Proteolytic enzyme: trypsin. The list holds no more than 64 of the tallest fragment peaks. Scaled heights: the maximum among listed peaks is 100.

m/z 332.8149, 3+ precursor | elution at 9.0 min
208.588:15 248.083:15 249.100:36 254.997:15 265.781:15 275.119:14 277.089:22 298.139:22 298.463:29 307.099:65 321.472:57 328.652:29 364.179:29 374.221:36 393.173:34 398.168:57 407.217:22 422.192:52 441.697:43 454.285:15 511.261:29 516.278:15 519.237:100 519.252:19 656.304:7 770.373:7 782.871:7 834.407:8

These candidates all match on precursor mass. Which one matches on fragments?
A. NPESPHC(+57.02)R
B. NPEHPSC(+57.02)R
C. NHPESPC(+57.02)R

B, namely NPEHPSC(+57.02)R. In terms of matched b and y ions, the counts are 4 for A, 6 for B and 2 for C.

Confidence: very strong
Interpreted peaks: 328.652 y5^2, 393.173 y6^2, 422.192 y3, 441.697 y7^2, 519.237 y4, 656.304 y5